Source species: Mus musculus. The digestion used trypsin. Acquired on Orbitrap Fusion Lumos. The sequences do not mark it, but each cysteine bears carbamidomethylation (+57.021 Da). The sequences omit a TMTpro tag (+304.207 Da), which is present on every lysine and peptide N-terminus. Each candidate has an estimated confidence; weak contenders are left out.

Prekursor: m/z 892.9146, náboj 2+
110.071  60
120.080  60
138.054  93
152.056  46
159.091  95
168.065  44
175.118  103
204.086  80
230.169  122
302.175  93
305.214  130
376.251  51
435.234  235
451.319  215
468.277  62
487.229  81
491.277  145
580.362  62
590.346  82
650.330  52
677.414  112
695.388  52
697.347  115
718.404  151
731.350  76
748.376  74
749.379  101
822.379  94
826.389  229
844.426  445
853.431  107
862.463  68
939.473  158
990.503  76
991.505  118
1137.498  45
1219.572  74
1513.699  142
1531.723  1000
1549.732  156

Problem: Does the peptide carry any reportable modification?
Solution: Yes, it carries phosphorylation on S9.

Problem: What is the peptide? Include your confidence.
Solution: YGGDEIPFS[Phospho]PYR (secure, 99%)

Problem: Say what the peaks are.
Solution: 120.080 is imm. F, 175.118 is y1+, 305.214 is intact tag, 435.234 is y3+, 468.277 is b1+, 697.347 is b4+, 748.376 is y6-H3PO4+, 826.389 is b5+, 939.473 is b6+, 990.503 is y8-H3PO4+, 1219.572 is y11-H3PO4+

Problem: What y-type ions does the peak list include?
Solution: y1 and y3.